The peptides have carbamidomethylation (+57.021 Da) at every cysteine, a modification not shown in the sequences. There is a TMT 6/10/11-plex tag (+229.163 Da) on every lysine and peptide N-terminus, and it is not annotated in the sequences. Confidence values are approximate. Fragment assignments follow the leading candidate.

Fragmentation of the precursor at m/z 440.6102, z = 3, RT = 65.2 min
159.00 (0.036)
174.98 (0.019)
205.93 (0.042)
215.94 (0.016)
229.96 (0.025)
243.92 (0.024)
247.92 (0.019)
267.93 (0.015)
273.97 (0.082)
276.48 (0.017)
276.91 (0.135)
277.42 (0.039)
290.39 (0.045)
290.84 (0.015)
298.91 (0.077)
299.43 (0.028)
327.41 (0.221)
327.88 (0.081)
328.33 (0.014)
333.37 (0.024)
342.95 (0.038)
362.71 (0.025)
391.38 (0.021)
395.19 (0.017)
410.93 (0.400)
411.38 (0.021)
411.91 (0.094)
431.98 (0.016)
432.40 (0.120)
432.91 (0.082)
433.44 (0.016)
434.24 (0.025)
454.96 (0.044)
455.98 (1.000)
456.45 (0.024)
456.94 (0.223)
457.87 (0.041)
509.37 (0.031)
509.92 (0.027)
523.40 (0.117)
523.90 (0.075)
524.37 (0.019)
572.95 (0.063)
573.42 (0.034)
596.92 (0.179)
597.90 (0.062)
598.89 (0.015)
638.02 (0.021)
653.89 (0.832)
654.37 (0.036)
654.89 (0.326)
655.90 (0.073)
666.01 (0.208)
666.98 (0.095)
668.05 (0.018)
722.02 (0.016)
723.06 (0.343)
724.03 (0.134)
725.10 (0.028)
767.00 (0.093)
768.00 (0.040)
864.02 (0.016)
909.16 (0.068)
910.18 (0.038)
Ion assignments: 455.98 [b2], 653.89 [y5], 410.93 [y3], 723.06 [b5], 327.41 [y5(2+)], 666.01 [b4], 596.92 [y4], 276.91 [b3(2+)], 724.03 [b5 13C], 432.40 [y7(2+)], 523.40 [b7(2+)], 666.98 [b4 13C], 767.00 [y6], 273.97 [y2], 298.91 [y4(2+)], 909.16 [b6], 572.95 [b8(2+)], 597.90 [y4 13C], 454.96 [b6(2+)], 205.93 [y3(2+)], 768.00 [y6 13C], 910.18 [b6 13C], 342.95 [b1], 333.37 [b4(2+)]
Candidate peptides:
* LIPLGWHVR (confidence 0.99)
Modified residues: only the fixed ones; Molecular formula: C61[13C]4H103N16[15N]O12; Mass error: +0.8 ppm; Matched intensity: 72%; Backbone bonds with an ion: 8 of 8; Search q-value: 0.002; Organism: Homo sapiens; Measured neutral mass: 1318.809 Da; Residues whose order the peaks leave open: none

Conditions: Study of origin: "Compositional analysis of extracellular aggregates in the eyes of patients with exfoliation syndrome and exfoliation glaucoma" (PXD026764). Biological source: Homo sapiens. Capsules decellularized, lysed in SDS, S-trap trypsin digestion, TMT 11-plex labeling, pH 9 reversed-phase step elution by ACN percentage, then low-pH C18 nanoLC on Orbitrap Fusion with MS3 reporter detection. Digestion of the proteins employed trypsin. MS2 spectra: CID, acquired on Orbitrap Fusion. Fragment tolerance: 0.5 m/z.